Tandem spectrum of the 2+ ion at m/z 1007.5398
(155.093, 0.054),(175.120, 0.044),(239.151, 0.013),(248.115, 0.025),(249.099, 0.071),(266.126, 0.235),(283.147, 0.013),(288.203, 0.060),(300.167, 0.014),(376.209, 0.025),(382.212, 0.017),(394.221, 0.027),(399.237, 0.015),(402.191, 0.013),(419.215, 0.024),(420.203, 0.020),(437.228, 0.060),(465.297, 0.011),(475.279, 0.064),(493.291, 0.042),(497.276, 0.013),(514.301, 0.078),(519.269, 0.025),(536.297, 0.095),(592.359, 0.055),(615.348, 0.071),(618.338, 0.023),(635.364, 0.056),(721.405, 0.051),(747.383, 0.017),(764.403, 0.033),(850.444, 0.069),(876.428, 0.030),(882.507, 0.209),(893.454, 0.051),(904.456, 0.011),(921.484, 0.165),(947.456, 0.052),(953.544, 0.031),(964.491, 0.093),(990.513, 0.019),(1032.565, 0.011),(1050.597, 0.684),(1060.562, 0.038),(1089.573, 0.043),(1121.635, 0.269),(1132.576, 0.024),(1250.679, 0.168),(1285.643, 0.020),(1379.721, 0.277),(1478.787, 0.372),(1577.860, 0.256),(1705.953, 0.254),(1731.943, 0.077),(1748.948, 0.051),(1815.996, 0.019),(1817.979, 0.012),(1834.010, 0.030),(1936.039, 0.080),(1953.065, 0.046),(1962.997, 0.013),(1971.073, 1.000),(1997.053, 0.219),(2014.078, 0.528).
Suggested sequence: HQK(carb)VVEEAPAPGITPELR
Certainty: probable, 90%
Could also be: n/a
PTMs: carbamylation on K3
Molecular formula: C88H144N26O28
Calculated monoisotopic mass: 2013.0643 Da
Precursor error: +0.4 ppm
Matched intensity: 63%
Backbone bonds with an ion: 13 of 17
What each peak is:
1050.597  y10
2014.078  parent
1478.787  y14
1379.721  y13
1121.635  y11
1577.860  y15
266.126  b2
882.507  y8
1250.679  y12
536.297  b4
964.491  b8
514.301  y4
1731.943  y16-NH3
249.099  b2-NH3
615.348  y5
437.228  b3
288.203  y2
635.364  b5
947.456  b8-NH3
1748.948  y16
893.454  b7
175.120  y1
764.403  b6
953.544  y9
876.428  b7-NH3
519.269  b4-NH3
248.115  b2-H2O
1132.576  b10
419.215  b3-H2O
618.338  b5-NH3
420.203  b3-NH3
747.383  b6-NH3
399.237  y3-H2O
300.167  internal QK(carb)
497.276  y4-NH3

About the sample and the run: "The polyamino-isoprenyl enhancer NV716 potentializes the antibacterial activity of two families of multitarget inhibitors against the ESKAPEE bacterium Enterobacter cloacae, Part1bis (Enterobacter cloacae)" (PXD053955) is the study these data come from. The origin of the sample is Enterobacter cloacae. Experimental condition: strain: ATCC 23355; material: cell lysate; extract: streptavidin enrichment of click-labelled proteins. Peptides were generated by digestion with trypsin. Instrument | Q Exactive Plus. Fragment peaks have been charge-reduced to 1+ wherever their charge could be determined.